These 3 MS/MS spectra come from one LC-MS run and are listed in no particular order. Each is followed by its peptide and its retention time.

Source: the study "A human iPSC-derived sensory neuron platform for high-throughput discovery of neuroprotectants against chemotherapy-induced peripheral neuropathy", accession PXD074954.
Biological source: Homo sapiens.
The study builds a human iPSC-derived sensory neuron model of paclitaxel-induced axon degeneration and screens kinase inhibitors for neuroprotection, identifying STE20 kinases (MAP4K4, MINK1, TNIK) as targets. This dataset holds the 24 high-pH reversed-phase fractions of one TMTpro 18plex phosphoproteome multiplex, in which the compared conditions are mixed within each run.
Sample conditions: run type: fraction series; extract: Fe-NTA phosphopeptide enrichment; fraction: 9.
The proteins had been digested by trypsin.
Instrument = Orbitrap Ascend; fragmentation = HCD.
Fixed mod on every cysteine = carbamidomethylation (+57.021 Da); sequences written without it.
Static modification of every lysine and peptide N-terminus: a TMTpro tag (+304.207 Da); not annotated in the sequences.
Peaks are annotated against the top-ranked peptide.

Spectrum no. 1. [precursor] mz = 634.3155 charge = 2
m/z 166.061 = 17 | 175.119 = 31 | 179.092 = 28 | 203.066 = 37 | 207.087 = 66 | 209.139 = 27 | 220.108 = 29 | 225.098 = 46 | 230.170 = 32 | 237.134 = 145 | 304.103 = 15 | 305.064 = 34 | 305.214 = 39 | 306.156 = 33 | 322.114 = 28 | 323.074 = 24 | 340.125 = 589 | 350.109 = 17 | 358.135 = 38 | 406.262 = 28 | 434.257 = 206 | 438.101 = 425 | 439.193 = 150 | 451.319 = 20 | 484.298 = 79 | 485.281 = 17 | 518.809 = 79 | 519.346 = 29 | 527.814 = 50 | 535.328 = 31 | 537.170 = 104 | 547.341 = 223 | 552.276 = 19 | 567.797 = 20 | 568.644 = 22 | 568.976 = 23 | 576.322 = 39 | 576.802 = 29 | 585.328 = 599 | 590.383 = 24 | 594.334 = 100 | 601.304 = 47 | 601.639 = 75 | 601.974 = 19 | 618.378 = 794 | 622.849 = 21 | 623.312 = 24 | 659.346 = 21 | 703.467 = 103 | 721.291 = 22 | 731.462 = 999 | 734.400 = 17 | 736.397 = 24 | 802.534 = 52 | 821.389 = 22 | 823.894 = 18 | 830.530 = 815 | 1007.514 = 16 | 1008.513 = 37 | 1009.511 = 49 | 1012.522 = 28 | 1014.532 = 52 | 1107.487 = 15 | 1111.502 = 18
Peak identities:
y2-H3PO4	203.07
internal VH-CO	209.14
internal VH	237.13
internal HS(ph)	305.06
cleaved tag	305.21
y3-H3PO4	340.13
a1	406.26
b1	434.26
y3	438.10
y4-H3PO4	439.19
b6++	484.30
b7-H3PO4++	518.81
a2	519.35
y4	537.17
b2	547.34
y5-H3PO4	552.28
b7++	567.80
prec-H3PO4++	585.33
a3	590.38
b3	618.38
y6-H3PO4	623.31
a4	703.47
y6	721.29
b4	731.46
y7-H3PO4	736.40
a5	802.53
b5	830.53
Proposed sequence: EIAIVHS(ph)D
Estimated confidence: confident
Runners-up: none in contention
RT: 45.3 min

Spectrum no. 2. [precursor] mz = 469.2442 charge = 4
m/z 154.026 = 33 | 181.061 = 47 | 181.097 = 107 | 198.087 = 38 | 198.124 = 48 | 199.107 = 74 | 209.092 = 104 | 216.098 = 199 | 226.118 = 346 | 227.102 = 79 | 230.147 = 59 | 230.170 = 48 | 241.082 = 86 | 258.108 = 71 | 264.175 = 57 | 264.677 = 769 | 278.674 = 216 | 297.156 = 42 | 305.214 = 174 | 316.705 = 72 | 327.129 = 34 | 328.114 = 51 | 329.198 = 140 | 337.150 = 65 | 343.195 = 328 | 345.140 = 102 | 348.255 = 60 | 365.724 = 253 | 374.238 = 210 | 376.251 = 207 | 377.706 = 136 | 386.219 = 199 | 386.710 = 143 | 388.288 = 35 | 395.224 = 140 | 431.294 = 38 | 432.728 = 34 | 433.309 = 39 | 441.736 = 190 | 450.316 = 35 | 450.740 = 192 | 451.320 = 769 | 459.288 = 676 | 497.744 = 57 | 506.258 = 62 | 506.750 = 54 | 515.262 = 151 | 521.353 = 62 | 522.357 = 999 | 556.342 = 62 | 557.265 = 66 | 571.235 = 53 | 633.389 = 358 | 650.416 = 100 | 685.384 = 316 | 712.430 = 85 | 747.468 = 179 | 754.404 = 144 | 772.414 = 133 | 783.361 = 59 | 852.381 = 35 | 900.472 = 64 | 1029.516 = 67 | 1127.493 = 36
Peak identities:
internal SQ-H2O	198.09
internal PQ-CO	198.12
internal PE-CO	199.11
internal PE-H2O	209.09
internal SQ	216.10
internal PQ	226.12
internal PE	227.10
internal QE	258.11
internal PQA	297.16
cleaved tag	305.21
internal ESQ-H2O	327.13
internal ESQ	345.14
a1	348.26
y4-NH3++	365.72
y4++	374.24
b1	376.25
y1-H2O	433.31
y1	451.32
b2-H3PO4	459.29
y2	522.36
b3-H3PO4	556.34
b2	557.27
internal PESQE	571.24
y3-NH3	633.39
y3	650.42
b4-H3PO4	685.38
y4	747.47
b5-H3PO4	772.41
b4	783.36
b5-H2O	852.38
b6-H3PO4	900.47
b7-H3PO4	1029.52
b7	1127.49
Proposed sequence: AT(ph)PESQEPQAK
Estimated confidence: confident
Runners-up: none in contention
RT: 32.5 min

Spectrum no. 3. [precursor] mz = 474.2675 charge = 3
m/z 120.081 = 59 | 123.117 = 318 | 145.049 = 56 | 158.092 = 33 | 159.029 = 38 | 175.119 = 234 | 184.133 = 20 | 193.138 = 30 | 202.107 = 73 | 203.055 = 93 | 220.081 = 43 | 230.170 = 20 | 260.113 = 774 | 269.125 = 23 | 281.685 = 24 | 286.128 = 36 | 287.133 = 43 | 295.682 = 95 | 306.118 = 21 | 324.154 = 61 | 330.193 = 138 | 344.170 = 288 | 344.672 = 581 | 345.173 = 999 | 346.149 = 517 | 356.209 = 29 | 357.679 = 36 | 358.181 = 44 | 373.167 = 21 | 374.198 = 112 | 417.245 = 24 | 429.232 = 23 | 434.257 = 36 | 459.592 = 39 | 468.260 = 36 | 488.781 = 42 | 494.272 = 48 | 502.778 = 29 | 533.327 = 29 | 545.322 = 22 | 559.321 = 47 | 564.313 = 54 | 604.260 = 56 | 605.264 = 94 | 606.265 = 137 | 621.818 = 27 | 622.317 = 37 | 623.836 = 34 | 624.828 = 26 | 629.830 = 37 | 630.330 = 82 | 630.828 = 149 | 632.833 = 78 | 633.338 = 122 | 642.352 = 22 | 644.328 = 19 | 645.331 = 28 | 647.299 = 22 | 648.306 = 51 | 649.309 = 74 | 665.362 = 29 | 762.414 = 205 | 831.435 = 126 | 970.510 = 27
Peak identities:
Imm-F	120.08
y1-NH3	158.09
y1	175.12
y2-NH3	287.13
b2++	295.68
b3++	330.19
y3	417.25
b1	434.26
prec-H2O+++	468.26
y8++	494.27
b6++	502.78
b7++	559.32
y4	564.31
b8++	623.84
b3-NH3	642.35
y5	665.36
y6	762.41
y7	831.44
y8-NH3	970.51
Proposed sequence: ERS(-h2o)PTFLER
Estimated confidence: probable
Runners-up: none in contention
RT: 55.4 min